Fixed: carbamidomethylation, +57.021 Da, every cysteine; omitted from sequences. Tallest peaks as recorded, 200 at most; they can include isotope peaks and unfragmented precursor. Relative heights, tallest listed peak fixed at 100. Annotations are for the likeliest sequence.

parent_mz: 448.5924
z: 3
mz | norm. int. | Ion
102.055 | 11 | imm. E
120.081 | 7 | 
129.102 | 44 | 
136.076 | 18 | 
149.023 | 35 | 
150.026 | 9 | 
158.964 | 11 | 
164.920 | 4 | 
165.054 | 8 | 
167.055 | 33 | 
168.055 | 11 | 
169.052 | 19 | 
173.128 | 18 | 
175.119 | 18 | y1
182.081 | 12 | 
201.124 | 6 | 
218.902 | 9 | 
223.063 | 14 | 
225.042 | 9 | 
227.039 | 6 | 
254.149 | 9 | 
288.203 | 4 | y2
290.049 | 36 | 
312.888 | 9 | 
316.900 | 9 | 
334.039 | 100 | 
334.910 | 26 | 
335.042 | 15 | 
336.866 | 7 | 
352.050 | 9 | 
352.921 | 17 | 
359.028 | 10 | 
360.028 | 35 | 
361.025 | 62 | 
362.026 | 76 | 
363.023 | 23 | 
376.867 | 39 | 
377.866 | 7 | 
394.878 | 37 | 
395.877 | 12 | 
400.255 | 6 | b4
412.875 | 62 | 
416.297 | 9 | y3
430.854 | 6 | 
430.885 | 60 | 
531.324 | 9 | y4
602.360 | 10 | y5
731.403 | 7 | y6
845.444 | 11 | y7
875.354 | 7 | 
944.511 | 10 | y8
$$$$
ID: KATVVNEADKLR
Reliability: good, 90%
PTMs: none
Chemical formula: C57H102N18O19
Calculated monoisotopic mass: 1342.7569 Da
Error: -1.1 ppm
Matched intensity: 9%
Bond coverage: 8 of 11
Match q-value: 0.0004
From protein: Aminopeptidase (Anpep, G3V7W7)
Protein positions: 817-828
Protein's organism: Rattus norvegicus
Precursor neutral mass: 1342.755 Da
Order not fixed by the main ion series: K1-V4

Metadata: Organism of origin: Rattus norvegicus. Conditions of this sample: method: nanoLC-MS/MS, data-dependent acquisition, label-free. Digestion was done with trypsin.